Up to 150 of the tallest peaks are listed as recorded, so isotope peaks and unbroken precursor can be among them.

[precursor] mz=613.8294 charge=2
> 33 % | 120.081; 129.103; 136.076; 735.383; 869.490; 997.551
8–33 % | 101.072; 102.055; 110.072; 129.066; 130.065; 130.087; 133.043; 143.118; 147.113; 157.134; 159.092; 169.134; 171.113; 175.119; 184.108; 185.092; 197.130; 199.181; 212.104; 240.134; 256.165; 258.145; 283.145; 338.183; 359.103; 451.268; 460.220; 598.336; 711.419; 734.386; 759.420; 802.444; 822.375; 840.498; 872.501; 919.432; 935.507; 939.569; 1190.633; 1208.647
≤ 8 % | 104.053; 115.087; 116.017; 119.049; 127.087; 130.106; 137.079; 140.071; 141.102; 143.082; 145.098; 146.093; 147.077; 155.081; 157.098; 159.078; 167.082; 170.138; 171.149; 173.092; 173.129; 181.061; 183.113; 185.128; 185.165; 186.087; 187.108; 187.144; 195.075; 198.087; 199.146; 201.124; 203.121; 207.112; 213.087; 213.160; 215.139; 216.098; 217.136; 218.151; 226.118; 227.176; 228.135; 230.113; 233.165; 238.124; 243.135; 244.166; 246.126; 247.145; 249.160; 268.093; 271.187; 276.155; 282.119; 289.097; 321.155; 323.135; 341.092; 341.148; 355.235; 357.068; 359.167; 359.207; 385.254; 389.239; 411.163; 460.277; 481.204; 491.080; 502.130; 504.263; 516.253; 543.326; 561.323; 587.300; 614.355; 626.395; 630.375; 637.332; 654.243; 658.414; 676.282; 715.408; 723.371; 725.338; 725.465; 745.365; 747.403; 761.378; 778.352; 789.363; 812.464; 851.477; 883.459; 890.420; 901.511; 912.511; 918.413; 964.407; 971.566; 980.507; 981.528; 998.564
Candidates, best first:
* QTQGTLFIYR - 0.99
Error: -1.0 ppm; Matched intensity: 29%; Cleavages seen: 8 of 9; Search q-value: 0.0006; Protein: Translation initiation factor beta propellor-like domain-containing protein (Tb05.6E7.90, Q57UC1)
Peak identities: 175.119 y(1) | 338.183 y(2) | 451.268 y(3) | 598.336 y(4) | 711.419 y(5) | 812.464 y(6) | 869.490 y(7) | 997.551 y(8) | 230.113 b(2) | 321.155 y(2)-NH3 | 851.477 y(7)-H2O | 212.104 b(2)-H2O | 213.087 b(2)-NH3 | 341.148 b(3)-NH3 | 101.072 a(1) | 120.081 imm. F | 136.076 imm. Y | 137.079 imm. Y M+1

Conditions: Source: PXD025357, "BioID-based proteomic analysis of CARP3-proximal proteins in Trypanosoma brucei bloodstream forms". In terms of species, the sample is from Trypanosoma brucei. The sample: material: cells; time: bloodstream form. Proteolytic enzyme: trypsin. The experiment used Q Exactive as its mass spectrometer. Charge deconvolution was applied to those fragments whose charge was readable.